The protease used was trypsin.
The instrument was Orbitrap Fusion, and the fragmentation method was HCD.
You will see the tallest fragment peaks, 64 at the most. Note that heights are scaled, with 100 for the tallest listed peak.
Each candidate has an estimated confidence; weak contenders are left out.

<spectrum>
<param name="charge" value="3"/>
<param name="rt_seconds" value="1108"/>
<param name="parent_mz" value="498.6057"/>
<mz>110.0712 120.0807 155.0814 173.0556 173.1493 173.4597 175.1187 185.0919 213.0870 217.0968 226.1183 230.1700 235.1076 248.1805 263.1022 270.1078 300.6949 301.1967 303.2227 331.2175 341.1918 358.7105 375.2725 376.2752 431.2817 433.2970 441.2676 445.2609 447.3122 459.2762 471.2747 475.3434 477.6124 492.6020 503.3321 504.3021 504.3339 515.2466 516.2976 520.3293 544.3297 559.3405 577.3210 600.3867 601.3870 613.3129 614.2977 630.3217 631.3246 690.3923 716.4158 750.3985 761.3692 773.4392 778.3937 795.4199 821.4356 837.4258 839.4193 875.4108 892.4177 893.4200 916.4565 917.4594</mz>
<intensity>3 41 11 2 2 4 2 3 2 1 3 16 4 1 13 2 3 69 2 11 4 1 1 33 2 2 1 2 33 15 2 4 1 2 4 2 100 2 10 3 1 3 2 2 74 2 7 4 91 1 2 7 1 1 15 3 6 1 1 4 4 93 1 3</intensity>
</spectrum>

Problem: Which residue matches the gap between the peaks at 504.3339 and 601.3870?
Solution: gap=97.0531; residue=proline (P); residue mass=97.0528

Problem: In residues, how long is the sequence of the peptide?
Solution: Peptide length = 10 residues.

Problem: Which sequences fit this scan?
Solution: [TMT6plex]-TQGDFDPGAK[TMT6plex] [confident]

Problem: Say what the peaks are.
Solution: 376.2752 -> y1, 447.3122 -> y2, 504.3339 -> y3, 601.3870 -> y4, 301.1967 -> y4(2+), 716.4158 -> y5, 358.7105 -> y5(2+), 331.2175 -> b1, 459.2762 -> b2, 516.2976 -> b3, 631.3246 -> b4, 778.3937 -> b5, 893.4200 -> b6, 441.2676 -> b2-18, 613.3129 -> b4-18, 614.2977 -> b4-17, 761.3692 -> b5-17, 875.4108 -> b6-18, 303.2227 -> a1, 431.2817 -> a2, 750.3985 -> a5, 492.6020 -> prec-18(3+), 155.0814 -> internal-PG, 173.0556 -> internal-GD, 185.0919 -> internal-DP-28, 213.0870 -> internal-DP, 226.1183 -> internal-PGA, 235.1076 -> internal-DF-28, 263.1022 -> internal-DF, 270.1078 -> internal-DPG, 120.0807 -> imm F, 230.1700 -> cleaved tag